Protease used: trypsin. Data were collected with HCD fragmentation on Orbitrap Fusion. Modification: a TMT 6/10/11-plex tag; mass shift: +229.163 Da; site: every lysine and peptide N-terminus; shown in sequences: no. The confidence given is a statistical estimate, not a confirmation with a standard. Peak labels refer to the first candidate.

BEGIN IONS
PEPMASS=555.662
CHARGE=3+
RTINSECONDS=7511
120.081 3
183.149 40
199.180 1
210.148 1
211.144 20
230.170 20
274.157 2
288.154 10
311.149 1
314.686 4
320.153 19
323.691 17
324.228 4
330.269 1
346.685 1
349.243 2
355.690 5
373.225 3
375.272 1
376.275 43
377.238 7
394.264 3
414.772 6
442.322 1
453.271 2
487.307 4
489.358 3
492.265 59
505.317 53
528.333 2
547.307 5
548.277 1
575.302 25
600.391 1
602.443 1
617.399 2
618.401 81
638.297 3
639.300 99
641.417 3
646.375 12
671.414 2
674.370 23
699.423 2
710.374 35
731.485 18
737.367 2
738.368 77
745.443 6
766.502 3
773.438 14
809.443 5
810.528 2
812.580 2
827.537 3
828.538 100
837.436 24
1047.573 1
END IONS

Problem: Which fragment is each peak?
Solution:
376.275	y1
505.317	y2
618.401	y3
731.485	y4
828.538	y5
414.772	y5++
377.238	b1
492.265	b2
639.300	b3
738.368	b4
837.436	b5
1047.573	b7
487.307	y2-H2O
600.391	y3-H2O
810.528	y5-H2O
575.302	b3-CH4SO
674.370	b4-CH4SO
773.438	b5-CH4SO
349.243	a1
710.374	a4
809.443	a5
183.149	int. PI-CO
211.144	int. PI
324.228	int. PIL
453.271	int. PILE
120.081	Imm-F
230.170	cleaved tag

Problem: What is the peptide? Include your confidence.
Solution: FDM(ox)VVPILEK (very strong)